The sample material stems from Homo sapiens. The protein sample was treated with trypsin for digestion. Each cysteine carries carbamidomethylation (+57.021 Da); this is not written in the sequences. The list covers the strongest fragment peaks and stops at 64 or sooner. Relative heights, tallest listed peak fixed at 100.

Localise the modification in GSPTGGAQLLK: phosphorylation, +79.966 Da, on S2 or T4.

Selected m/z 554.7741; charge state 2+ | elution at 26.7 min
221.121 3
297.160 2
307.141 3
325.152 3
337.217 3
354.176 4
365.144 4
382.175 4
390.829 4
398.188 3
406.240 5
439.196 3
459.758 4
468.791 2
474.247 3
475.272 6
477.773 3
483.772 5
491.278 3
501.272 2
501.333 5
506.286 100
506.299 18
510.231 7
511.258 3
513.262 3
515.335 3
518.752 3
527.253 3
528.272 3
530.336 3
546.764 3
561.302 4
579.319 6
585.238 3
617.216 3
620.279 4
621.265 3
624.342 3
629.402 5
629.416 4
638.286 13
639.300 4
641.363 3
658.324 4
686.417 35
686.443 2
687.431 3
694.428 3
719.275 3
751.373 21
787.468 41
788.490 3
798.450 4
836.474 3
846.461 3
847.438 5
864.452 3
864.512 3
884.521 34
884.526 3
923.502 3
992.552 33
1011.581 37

The modification resides on S2; written in full, GS(+79.97)PTGGAQLLK. y8 at 787.468 and y9 at 884.521 can be matched with the modification on S2, but not with it on T4.

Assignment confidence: secure
Ion assignments: y4 501.333; y6 629.402; y7 686.417; y8 787.468; y9 884.521; b4-H3PO4 325.152; b5-H3PO4 382.175; b6-H3PO4 439.196; b7-H3PO4 510.231; b8-H3PO4 638.286; b9-H3PO4 751.373; b10-H3PO4 864.452